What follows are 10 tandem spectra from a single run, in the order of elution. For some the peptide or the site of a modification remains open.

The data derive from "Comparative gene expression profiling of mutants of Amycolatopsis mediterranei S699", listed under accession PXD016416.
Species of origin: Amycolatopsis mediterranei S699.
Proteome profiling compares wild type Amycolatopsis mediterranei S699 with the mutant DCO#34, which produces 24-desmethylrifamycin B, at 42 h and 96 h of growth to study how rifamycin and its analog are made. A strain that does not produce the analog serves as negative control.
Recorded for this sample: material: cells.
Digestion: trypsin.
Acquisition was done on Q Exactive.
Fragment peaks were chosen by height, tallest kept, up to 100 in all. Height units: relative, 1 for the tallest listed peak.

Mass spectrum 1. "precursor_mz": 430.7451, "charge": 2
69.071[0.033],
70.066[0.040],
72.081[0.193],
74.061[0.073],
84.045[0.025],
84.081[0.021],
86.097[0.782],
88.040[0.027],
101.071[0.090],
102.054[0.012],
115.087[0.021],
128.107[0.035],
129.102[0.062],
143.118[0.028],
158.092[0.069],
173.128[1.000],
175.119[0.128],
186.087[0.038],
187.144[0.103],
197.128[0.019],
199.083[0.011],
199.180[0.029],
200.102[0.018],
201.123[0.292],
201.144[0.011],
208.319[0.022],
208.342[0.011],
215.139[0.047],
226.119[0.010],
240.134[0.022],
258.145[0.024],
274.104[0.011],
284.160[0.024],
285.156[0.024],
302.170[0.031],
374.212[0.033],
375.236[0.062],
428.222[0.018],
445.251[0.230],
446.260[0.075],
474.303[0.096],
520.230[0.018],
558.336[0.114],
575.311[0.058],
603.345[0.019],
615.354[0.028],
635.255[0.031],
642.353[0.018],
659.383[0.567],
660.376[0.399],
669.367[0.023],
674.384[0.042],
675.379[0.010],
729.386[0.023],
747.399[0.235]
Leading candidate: ISGEVTVR
Confidence: 99%
Peak annotations:
- a2, 173.13
- imm L/I, 86.10
- b2, 201.12
- y7, 747.40
- imm V, 72.08
- y1, 175.12
- y4, 474.30
- imm T, 74.06
- y1-NH3, 158.09
- y3, 375.24
- imm E-H2O, 84.05
- b3, 258.15
- y7-H2O, 729.39
- b3-H2O, 240.13
- y5, 603.35
- y6-H2O, 642.35
- imm E, 102.05
- int SGE, 274.10
Apparently also in the isolation window: TVTLAQAR, charge 2, m/z 430.25; its peaks: b3 302.17, y3 374.21, y4 445.25, y5 558.34, y6 659.38

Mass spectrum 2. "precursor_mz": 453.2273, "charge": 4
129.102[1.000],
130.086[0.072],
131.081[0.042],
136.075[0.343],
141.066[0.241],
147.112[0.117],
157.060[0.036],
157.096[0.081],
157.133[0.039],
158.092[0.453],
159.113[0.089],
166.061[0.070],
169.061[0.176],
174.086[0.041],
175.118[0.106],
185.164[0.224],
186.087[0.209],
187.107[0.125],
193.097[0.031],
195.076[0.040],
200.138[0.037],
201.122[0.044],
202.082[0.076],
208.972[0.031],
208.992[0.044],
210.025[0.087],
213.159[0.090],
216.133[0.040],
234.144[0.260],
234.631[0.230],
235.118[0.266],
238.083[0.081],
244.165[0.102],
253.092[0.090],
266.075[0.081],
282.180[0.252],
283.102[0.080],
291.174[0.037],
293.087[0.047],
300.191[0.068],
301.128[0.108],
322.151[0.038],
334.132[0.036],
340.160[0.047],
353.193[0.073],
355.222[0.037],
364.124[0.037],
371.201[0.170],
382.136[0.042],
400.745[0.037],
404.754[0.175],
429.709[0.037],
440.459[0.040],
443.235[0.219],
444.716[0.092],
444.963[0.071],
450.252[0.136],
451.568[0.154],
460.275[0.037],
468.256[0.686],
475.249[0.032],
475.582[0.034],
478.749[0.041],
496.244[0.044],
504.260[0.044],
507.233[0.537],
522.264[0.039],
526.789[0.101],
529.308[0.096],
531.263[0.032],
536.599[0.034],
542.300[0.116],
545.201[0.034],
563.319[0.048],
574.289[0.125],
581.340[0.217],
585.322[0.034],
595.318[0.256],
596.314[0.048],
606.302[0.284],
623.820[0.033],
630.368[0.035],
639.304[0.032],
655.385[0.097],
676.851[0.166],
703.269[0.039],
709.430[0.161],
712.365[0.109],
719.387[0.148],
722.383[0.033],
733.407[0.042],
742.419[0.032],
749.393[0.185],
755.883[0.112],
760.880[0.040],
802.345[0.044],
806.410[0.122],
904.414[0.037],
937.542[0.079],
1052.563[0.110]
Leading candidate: NANSAYHDEVKLPHSK
Confidence: 99%
Peak annotations:
- y1-H2O, 129.10
- y4, 468.26
- a2, 158.09
- imm Y, 136.08
- int PH, 235.12
- y2, 234.14
- y10^2, 595.32
- y4^2, 234.63
- y5, 581.34
- b2, 186.09
- b2-NH3, 169.06
- y7^2, 404.75
- y3, 371.20
- y11^2, 676.85
- y6, 709.43
- y11^3, 451.57
- y1, 147.11
- y13^2, 755.88
- y9, 1052.56
- y12^2, 712.37
- int YH, 301.13
- y9^2, 526.79
- int HD, 253.09
- b3-NH3, 283.10
- y8, 937.54
- int NS, 202.08
- y3-H2O, 353.19
- y1-NH3, 130.09
- y13^3, 504.26
- int HDE, 382.14
- int NS-CO, 174.09
- y2-H2O, 216.13
- int PHS, 322.15
- y5^2, 291.17
- int HDE-H2O, 364.12
- y6^2, 355.22
- y8-H2O^2, 460.28
- int YHDE, 545.20
- y12^3 M+1, 475.58
- y12^3, 475.25

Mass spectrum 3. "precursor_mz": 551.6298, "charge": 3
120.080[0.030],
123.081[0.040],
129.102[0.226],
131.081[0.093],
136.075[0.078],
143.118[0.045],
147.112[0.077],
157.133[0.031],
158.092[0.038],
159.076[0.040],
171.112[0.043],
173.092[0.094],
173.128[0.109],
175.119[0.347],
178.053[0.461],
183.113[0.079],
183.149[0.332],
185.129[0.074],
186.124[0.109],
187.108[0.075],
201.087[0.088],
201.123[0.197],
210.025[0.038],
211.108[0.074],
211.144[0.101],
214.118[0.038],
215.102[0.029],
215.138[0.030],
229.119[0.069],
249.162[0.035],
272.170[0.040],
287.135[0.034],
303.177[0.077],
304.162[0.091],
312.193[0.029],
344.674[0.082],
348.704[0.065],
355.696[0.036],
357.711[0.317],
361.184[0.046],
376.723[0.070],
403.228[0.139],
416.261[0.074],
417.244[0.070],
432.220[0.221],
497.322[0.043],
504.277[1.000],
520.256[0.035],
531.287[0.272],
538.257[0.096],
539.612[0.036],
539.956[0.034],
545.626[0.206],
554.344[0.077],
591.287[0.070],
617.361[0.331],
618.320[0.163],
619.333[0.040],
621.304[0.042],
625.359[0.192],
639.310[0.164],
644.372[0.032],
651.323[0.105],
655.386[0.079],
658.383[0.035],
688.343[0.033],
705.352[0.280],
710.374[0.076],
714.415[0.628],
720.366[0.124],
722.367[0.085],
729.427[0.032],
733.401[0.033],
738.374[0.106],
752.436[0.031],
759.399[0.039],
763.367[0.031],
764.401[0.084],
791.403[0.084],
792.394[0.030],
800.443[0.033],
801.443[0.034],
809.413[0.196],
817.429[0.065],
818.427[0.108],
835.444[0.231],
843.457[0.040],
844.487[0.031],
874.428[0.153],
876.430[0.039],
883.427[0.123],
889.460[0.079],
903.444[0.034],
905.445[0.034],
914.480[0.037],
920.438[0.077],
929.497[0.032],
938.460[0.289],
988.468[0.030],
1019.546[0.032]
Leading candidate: AQGHGTVIALSSVAGER
Confidence: 99%
Peak annotations:
- y1, 175.12
- y7, 705.35
- y5, 531.29
- b9, 835.44
- y4, 432.22
- precursor-H2O^3, 545.63
- y6, 618.32
- y8, 818.43
- b7, 651.32
- y2, 304.16
- b8, 764.40
- y9, 889.46
- b9-H2O, 817.43
- y3, 361.18
- y1-NH3, 158.09
- y2-NH3, 287.14
Apparently also in the isolation window: GTLEHTVAEPITVER, charge 3, m/z 551.29; its peaks: b2 159.08, y3 403.23, y4 504.28, b5 538.26, y5 617.36, b6 639.31, y6 714.42, b7 738.37, b8 809.41, y7 843.46, b9 938.46

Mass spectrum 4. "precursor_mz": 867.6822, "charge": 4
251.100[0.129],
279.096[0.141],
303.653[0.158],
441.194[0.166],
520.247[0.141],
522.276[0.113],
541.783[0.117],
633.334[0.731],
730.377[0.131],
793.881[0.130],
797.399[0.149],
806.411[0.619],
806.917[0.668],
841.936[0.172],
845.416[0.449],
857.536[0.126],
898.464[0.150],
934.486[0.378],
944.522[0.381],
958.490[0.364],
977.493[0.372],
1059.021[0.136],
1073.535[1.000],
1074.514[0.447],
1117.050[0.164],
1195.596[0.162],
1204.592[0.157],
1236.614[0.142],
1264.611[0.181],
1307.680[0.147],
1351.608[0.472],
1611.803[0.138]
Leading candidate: ARYELPDLDYDYSALAPHISGEINELHHTK
Confidence: 90%
Peak annotations:
- b9, 1073.54
- b5, 633.33
- y14^2 M+1, 806.92
- y14^2, 806.41
- b11, 1351.61
- b7, 845.42
- y18^2, 977.49
- b8, 958.49
- y11, 1264.61
- y15^2, 841.94
- int PDLD, 441.19
- y16^2, 898.46
- y14-H2O^2, 797.40
- b10, 1236.61
- int DY, 279.10
- b4, 520.25
- y14, 1611.80
- y19^2, 1059.02
- b6, 730.38
- int YS, 251.10
- y4, 522.28

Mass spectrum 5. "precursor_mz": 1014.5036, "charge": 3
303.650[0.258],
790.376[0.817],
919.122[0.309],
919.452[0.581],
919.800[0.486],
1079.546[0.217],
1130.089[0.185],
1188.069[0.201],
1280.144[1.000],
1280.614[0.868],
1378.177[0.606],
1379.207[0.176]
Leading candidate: AGASPVGQDTGLAEIRDTVEQGVPGFEGQR
Confidence: 60%
Other candidates: something else (prob. 40%)
Peak annotations:
- y24^2, 1280.14
- y7, 790.38
- y26^2, 1378.18
- y20^2, 1079.55
- y21^2, 1130.09

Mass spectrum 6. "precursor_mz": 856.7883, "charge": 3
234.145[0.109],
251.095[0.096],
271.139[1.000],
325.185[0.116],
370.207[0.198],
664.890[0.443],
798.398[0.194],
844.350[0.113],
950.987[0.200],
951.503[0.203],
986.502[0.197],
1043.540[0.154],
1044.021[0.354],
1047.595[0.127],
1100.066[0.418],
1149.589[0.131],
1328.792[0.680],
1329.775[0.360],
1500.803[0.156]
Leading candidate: GNVVLNAGDDIGDPAIDKLLSSGISK
Confidence: 90%
Peak annotations:
- b3, 271.14
- y13, 1328.79
- y13^2, 664.89
- y22^2, 1100.07
- y19^2, 950.99
- b4, 370.21
- y20^2, 986.50
- y15, 1500.80
- y21^2, 1043.54
- y23^2, 1149.59
- y10, 1047.60
- y2, 234.15

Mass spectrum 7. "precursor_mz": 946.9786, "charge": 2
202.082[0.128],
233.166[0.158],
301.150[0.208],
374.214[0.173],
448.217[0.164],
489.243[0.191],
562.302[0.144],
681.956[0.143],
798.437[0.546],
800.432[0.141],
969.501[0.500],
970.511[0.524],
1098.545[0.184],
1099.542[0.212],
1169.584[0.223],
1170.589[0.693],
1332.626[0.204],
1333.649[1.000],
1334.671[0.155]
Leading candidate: IFSNVYAEGNPVLDAQR
Confidence: 90%
Peak annotations:
- y7, 798.44
- y9 M+1, 970.51
- y9, 969.50
- y11, 1169.58
- y10 M+1, 1099.54
- int SNV, 301.15
- y12, 1332.63
- y4, 489.24
- y10, 1098.55
- y3, 374.21
- int FSNV, 448.22
- a2, 233.17

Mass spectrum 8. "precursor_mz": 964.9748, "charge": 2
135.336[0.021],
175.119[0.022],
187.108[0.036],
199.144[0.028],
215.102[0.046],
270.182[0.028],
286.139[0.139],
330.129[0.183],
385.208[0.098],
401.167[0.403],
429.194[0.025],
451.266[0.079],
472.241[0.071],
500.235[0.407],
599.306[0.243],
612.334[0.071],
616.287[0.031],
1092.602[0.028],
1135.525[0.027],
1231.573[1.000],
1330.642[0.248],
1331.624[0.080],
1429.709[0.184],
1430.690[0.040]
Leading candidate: DVDAVVVPGGFSYGDYLR
Confidence: 90%
Peak annotations:
- y11, 1231.57
- b5, 500.24
- b4, 401.17
- y12, 1330.64
- b6, 599.31
- y13, 1429.71
- b3, 330.13
- int VDA, 286.14
- int VDAV, 385.21
- y3, 451.27
- a5, 472.24
- b2, 215.10
- a2, 187.11
- y11^2, 616.29
- int AVV, 270.18
- int VV, 199.14
- y1, 175.12

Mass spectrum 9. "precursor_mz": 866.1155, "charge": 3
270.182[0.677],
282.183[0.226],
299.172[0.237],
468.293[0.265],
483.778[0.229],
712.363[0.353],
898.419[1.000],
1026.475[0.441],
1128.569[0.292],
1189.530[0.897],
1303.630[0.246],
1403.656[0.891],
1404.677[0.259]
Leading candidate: VAVAGPLADGTAGITLYQADDEAHLK
Confidence: 90%
Peak annotations:
- y8, 898.42
- y10, 1189.53
- y12, 1403.66
- b3, 270.18
- y9, 1026.48
- y6, 712.36
- y22^2, 1128.57
- y4, 468.29
- y5^2, 299.17
- int PLA, 282.18

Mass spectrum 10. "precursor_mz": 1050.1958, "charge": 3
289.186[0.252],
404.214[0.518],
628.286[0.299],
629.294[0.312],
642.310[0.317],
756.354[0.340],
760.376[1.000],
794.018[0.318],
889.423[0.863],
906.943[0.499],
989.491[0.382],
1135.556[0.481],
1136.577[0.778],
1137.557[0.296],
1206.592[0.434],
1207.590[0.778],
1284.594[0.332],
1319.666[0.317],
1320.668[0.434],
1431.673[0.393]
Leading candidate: AAEDAGIQGLEDLFVGATAIAFVEGEAVDAAK
Confidence: 90%
Peak annotations:
- y8, 760.38
- y9, 889.42
- y4, 404.21
- y11, 1135.56
- y13 M+1, 1320.67
- y12, 1206.59
- b8, 756.35
- y13, 1319.67
- b7, 628.29
- y3, 289.19